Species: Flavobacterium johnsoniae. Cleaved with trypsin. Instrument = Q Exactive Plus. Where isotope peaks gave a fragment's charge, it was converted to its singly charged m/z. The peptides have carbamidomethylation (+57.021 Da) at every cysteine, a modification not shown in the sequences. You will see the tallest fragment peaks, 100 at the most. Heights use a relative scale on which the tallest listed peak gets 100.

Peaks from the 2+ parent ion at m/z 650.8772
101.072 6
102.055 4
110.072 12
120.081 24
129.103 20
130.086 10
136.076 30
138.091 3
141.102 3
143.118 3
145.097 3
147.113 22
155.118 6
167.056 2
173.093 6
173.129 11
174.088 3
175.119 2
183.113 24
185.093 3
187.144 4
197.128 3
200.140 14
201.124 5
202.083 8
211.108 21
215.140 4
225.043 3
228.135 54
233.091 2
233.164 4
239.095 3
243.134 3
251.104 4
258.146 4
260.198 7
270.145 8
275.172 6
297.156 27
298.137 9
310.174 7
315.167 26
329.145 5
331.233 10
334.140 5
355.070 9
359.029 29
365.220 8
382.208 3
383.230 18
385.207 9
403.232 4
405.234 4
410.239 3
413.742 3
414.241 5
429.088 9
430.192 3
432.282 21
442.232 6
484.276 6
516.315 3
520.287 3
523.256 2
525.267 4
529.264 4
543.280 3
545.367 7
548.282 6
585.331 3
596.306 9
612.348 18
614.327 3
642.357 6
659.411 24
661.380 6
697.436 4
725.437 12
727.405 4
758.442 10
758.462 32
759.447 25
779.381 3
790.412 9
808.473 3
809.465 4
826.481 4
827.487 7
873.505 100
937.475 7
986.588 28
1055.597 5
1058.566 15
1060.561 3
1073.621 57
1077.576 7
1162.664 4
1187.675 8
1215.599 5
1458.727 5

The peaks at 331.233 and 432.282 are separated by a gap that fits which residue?
For a gap of 101.049, the match is threonine (T), with residue mass 101.048.

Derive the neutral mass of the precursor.
Evaluating 2 × (m/z − 1.00728) gives 1299.740 Da.

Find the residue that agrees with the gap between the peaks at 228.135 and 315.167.
Delta = 87.032; match: serine (S) (residue mass 87.032).

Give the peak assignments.
y1 +K 147.113 | y2 +L 260.198 | y3 +A 331.233 | y4 +T 432.282 | y5 +I 545.367 | y6 +N 659.411 | y8 +DV 873.505 | y9 +I 986.588 | y10 +S 1073.621 | y11 +N 1187.675 | b2 +LN 228.135 | b3 +S 315.167 | b5 +ID 543.280 | y1-H2O 129.103 | y1-NH3 130.086 | y11-H2O(2+) 585.331 | b2-NH3 211.108 | b3-H2O 297.156 | b3-NH3 298.137 | b4-H2O 410.239 | b5-H2O 525.267 | a2 200.140 | int TA-CO 145.097 | int TA 173.093 | int SI-CO 173.129 | int NS-CO 174.088 | int SI-H2O 183.113 | int IT-CO 187.144 | int IT-H2O 197.128 | int SI 201.124 | int NS 202.083 | int IT 215.140 | int DVN 329.145 | int NSID 430.192 | int IDVN 442.232

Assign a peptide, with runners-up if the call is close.
LNSIDVNITALK
Probability correct: 99%

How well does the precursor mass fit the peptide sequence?
The theoretical m/z is 650.8772, which gives an error of 0.0 ppm.

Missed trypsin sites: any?
None were missed.

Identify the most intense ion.
The m/z 873.505 peak is y8, meaning the last 8 residues (DVNITALK), charge 1+.